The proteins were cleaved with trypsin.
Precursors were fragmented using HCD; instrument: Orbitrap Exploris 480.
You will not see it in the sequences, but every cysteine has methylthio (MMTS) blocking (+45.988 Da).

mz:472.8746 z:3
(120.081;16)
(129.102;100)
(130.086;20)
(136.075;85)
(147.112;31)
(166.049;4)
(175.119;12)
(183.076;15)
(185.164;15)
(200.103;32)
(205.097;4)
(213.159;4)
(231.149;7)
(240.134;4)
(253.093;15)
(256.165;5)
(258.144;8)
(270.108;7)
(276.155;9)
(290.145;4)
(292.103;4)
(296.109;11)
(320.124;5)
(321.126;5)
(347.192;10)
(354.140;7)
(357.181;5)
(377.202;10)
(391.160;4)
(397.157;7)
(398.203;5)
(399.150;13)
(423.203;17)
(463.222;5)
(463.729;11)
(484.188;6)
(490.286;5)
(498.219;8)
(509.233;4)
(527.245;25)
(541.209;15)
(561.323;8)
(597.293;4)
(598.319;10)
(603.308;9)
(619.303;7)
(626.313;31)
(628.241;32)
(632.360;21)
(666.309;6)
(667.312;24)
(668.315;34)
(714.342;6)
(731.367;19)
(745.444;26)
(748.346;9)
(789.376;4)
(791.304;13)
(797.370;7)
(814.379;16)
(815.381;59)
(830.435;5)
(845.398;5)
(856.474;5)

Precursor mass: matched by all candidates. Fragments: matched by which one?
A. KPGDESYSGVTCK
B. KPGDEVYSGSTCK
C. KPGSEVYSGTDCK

Option: B; peptide: KPGDEVYSGSTCK.

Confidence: 99%
Annotated peaks: 129.102 [y1-H2O] | 136.075 [immonium Y] | 628.241 [y6] | 147.112 [y1] | 626.313 [b6] | 527.245 [b5] | 130.086 [y1-NH3] | 541.209 [y5] | 399.150 [internal PGDE] | 791.304 [y7] | 296.109 [y2] | 598.319 [a6] | 498.219 [internal PGDEV] | 397.157 [y3] | 270.108 [internal PGD] | 484.188 [y4] | 398.203 [b4] | 509.233 [b5-H2O] | 789.376 [b7]
Likely also present: AQIAAITEK (2+, m/z 472.77): 200.103 [b2] | 276.155 [y2] | 377.202 [y3] | 490.286 [y4] | 561.323 [y5] | 632.360 [y6] | 745.444 [y7]